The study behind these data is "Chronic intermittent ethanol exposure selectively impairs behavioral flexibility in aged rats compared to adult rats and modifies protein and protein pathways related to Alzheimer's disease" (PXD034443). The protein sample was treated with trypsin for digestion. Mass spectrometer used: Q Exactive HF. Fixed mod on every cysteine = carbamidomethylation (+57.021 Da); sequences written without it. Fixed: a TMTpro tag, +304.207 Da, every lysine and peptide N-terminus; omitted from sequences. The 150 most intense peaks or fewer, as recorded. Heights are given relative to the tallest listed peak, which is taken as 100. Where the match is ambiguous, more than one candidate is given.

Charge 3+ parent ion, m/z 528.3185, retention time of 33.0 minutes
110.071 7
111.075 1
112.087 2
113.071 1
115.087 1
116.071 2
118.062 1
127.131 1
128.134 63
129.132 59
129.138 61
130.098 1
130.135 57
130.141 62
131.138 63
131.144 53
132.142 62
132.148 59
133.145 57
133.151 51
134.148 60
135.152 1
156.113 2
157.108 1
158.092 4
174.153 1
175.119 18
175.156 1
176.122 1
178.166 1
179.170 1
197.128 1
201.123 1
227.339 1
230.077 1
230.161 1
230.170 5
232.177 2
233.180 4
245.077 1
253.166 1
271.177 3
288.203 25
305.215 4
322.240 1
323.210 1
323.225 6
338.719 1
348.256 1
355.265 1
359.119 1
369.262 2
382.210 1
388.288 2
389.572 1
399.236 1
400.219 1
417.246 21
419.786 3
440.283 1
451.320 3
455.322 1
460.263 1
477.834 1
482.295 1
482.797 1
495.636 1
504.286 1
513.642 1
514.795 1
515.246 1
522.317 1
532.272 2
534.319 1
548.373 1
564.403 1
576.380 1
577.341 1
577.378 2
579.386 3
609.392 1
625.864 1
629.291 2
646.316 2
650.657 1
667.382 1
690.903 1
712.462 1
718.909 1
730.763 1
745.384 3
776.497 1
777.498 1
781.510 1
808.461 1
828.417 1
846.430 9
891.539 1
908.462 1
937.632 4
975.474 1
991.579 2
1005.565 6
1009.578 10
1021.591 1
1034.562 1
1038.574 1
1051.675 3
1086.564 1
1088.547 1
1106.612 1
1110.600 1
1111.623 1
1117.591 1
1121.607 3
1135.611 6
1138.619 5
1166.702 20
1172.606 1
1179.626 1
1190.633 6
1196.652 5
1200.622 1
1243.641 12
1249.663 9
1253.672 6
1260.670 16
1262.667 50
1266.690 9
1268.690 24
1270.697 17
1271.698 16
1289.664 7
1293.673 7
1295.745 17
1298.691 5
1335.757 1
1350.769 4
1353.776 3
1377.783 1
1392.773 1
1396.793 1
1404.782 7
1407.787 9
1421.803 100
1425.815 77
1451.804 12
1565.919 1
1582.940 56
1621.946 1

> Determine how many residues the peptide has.
The peptide has 8 residues.

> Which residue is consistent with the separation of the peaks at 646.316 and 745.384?
Measured gap 99.068 versus residue mass 99.068: a match to valine (V).

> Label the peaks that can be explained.
reporter ion 131.138 | reporter ion 128.134 | reporter ion 130.141 | reporter ion 132.142 | reporter ion 129.138 | reporter ion 134.148 | reporter ion 129.132 | reporter ion 132.148 | reporter ion 130.135 | reporter ion 133.145 | parent 1582.940 | reporter ion 131.144 | reporter ion 133.151 | y2 288.203 | y3 417.246 | b5 1166.702 | y1 175.119 | b6 1295.745 | y7 846.430 | y1-17 158.092 | whole tag 305.215 | b3 937.632 | y2-17 271.177 | b4 1051.675 | y6 745.384 | b2^2 419.786 | y5 646.316 | b1^2 369.262 | immonium R-17 112.087 | y4 532.272 | y5-17 629.291 | y3-18 399.236 | reporter ion 127.131 | y1-18 157.108 | y4-17 515.246 | y1 M+1 176.122 | y7-18 828.417 | y3-17 400.219 | reporter ion 135.152 | NDE internal 359.119 | parent-18^3 522.317

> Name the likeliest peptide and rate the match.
{"KTVNDELR": "very high, 99%"}

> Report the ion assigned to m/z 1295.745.
m/z 1295.745 = b6; the first 6 residues (KTVNDE), charge 1+.

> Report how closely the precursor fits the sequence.
Error +0.1 ppm vs. calculated m/z 528.3185.

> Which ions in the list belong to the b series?
b1, b2, b3, b4, b5 and b6.